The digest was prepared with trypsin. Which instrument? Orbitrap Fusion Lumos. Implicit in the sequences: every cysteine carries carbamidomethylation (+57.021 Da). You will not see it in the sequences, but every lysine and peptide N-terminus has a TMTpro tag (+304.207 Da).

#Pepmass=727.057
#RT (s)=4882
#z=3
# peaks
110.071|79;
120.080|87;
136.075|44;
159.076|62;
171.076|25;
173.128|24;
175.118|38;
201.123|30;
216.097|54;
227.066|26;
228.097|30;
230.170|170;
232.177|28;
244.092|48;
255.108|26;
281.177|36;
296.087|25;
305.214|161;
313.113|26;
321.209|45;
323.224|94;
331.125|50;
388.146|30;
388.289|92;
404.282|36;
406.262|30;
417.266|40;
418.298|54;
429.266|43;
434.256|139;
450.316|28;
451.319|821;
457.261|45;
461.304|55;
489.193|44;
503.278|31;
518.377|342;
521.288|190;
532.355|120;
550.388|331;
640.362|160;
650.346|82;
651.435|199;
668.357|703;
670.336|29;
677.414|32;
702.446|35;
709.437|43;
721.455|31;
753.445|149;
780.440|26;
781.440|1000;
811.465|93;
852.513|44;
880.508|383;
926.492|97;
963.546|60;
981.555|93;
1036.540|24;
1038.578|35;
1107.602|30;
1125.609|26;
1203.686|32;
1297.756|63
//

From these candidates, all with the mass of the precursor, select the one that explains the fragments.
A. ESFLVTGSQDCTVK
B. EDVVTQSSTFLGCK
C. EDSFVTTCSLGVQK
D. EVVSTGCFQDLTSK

Answer: A (ESFLVTGSQDCTVK). In terms of matched b and y ions, the counts are 13 for A, 2 for B, 2 for C and 2 for D.

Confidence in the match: 0.99
Fragment annotation: 781.440 (b4), 451.319 (y1), 668.357 (b3), 880.508 (b5), 550.388 (y2), 651.435 (y3), 521.288 (b2), 305.214 (intact tag), 640.362 (a3), 753.445 (a4), 434.256 (b1), 926.492 (y5), 811.465 (y4), 981.555 (b6), 120.080 (imm. F), 650.346 (b3-H2O), 159.076 (int. TG), 963.546 (b6-H2O), 216.097 (int. SQ), 331.125 (int. SQD), 244.092 (int. QD), 852.513 (a5), 1038.578 (b7), 503.278 (b2-H2O), 406.262 (a1), 1107.602 (b8-H2O), 201.123 (int. VT), 388.146 (int. GSQD), 313.113 (int. SQD-H2O), 1125.609 (b8), 1036.540 (y6-H2O), 173.128 (int. VT-CO)